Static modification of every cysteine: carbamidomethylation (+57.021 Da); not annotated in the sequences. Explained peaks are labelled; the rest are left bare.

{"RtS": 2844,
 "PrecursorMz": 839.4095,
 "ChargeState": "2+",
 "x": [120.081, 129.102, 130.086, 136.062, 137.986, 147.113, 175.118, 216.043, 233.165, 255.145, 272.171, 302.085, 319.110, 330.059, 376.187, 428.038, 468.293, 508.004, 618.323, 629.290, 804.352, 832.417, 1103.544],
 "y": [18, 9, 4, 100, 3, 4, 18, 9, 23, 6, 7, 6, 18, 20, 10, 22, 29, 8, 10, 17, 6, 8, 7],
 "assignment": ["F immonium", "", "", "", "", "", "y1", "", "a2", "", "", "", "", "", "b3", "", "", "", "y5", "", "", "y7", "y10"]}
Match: FIDAQGDVVDSEINR - 90%
PTMs: none; Elemental formula: C71H112N20O27; Monoisotopic mass: 1676.8006 Da; Precursor error: +2.3 ppm; Bonds covered: 5 of 14; Observed mass: 1676.804 Da; Order not shown by the fragments: F1-D3, A4-Q5, G6-V8, V9-D10, S11-N14

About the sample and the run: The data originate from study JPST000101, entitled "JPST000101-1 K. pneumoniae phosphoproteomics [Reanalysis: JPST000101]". Material from Klebsiella pneumoniae was analysed. Conditions of this sample: extract: phosphopeptide enrichment. Proteins were cut into peptides with trypsin. Note that the instrument was TripleTOF 5600.